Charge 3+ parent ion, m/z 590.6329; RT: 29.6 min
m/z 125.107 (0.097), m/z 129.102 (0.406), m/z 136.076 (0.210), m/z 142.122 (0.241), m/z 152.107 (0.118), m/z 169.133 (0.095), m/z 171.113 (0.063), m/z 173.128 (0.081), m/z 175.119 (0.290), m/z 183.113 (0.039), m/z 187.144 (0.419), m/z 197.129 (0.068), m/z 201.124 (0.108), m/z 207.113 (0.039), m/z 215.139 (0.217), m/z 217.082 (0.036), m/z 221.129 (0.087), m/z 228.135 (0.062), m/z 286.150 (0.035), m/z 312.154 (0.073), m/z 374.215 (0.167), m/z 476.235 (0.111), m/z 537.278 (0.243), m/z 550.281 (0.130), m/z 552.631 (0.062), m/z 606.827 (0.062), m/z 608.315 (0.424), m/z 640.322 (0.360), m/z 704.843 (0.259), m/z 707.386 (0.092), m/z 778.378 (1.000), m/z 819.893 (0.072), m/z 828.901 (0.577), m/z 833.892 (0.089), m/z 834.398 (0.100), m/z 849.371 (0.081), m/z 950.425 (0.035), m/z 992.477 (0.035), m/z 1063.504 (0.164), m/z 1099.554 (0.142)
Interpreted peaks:
175.119 → y(1)
374.215 → y(3)
537.278 → y(4)
608.315 → y(5)
707.386 → y(6)
640.322 → y(11)(2+)
704.843 → y(12)(2+)
778.378 → y(13)(2+)
828.901 → y(14)(2+)
215.139 → b(2)
992.477 → b(8)
1063.504 → b(9)
286.150 → y(2)-17
819.893 → y(14)-18(2+)
197.129 → b(2)-18
187.144 → a(2)
171.113 → internal AV
136.076 → Y immonium
Hits:
#1 LTFETRDEAVAYAQR (prob. 0.99)
PTMs: none
Formula: C77H120N22O26
Calculated mass: 1768.8744 Da
Bond coverage: 10 of 14
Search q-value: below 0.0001
Organism: Caulobacter vibrioides
Observed mass: 1768.877 Da
Stretches of unproven order: T5-E8, A13-Q14

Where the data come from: The biological source of the sample is Caulobacter vibrioides. Conditions of this sample: strain: NA1000 derivative; material: cells; extract: anti-FLAG co-immunoprecipitation after formaldehyde crosslinking. Digestion of the proteins employed trypsin. Precursors were fragmented using HCD; instrument: Q Exactive Plus.